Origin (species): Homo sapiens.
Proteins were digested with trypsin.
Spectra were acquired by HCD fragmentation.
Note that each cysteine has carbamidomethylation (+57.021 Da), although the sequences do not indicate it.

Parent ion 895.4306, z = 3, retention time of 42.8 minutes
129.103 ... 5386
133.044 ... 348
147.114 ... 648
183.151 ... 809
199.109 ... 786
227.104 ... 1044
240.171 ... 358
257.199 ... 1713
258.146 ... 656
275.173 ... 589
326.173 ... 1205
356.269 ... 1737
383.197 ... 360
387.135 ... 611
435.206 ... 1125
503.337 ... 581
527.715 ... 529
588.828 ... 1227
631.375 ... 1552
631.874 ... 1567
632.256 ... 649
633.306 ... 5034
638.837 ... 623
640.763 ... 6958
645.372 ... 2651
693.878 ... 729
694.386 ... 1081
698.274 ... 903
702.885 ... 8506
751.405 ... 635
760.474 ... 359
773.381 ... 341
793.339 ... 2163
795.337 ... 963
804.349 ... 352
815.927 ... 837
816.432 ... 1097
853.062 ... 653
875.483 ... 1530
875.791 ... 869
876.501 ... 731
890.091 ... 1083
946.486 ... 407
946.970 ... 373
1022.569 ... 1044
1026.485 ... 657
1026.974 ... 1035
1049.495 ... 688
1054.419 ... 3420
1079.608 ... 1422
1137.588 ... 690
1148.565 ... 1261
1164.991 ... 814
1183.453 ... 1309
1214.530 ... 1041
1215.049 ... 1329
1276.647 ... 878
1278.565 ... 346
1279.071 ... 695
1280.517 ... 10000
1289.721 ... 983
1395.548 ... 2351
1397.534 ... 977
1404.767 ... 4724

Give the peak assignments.
b2 2+ 129.103
C(cam) immonium 133.044
y1 147.114
internal-PT 199.109
internal-PE 227.104
b2-NH3 240.171
b2 257.199
y2-NH3 258.146
y2 275.173
internal-PID 326.173
b3 356.269
internal-GPID 383.197
internal-PEC 387.135
y3 435.206
b4 503.337
y8 2+ 527.715
b10 2+ 588.828
y10-NH3 2+ 632.256
y5 633.306
y10 2+ 640.763
b11 2+ 645.372
b12-H2O 2+ 693.878
y11 2+ 698.274
b12 2+ 702.885
b13 2+ 751.405
b6 760.474
y6 793.339
b14 2+ 815.927
b14 2+ 13C 816.432
b16 2+ 946.486
b8 1022.569
b17 2+ 1026.485
y8 1054.419
b9 1079.608
y19 2+ 1164.991
y9 1183.453
y20 2+ 1214.530
y21 2+ 1278.565
y21 2+ 13C 1279.071
y10 1280.517
b11 1289.721
y11 1395.548
b12 1404.767

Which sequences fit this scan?
KKVFEKDFGPIDPECTCPTCQK
Confidence: high, 99%

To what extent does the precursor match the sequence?
Error in ppm: +9.5 (calculated m/z 895.4221).

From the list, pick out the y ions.
y1, y2, y3, y5, y6, y8, y9, y10, y11, y19, y20 and y21.